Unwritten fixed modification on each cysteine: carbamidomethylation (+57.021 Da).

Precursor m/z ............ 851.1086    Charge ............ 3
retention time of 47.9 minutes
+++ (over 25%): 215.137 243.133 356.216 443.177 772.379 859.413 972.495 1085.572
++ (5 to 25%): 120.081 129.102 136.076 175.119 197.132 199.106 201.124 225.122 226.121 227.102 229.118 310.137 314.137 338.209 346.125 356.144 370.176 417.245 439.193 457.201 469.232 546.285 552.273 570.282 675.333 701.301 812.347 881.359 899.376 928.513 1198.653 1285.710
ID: ELIVPTEDPSGQSLIISPEELER
Reliability: 99%
Precursor mass error: -1.0 ppm
Matched intensity: 79%
Source protein: Cilia- and flagella-associated protein 45 (CFAP45, A0A5F9CQ26)
Residues: 89-111
Organism: Oryctolagus cuniculus
Neutral mass: 2550.304 Da
Stretches of unproven order: E1-L2, V4-Q12, L21-E22
Peak assignments: 175.119 (y1), 199.106 (int PT), 201.124 (int SL), 215.137 (a2), 225.122 (b2-H2O), 227.102 (int PE), 243.133 (b2), 338.209 (b3-H2O), 346.125 (int TED), 356.144 (int PEE), 356.216 (b3), 417.245 (y3), 443.177 (int PTED), 457.201 (int PSGQS), 546.285 (y4), 570.282 (int PSGQSL), 675.333 (y5), 772.379 (y6), 859.413 (y7), 972.495 (y8), 1085.572 (y9), 1198.653 (y10), 1285.710 (y11)

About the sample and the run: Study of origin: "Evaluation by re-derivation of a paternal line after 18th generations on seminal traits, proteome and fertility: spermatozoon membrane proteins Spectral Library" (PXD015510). Sample source (organism): Oryctolagus cuniculus cuniculus. Sample conditions: strain: paternal line R; material: spermatozoa. Digestion was done with trypsin. The spectra were recorded on TripleTOF 5600.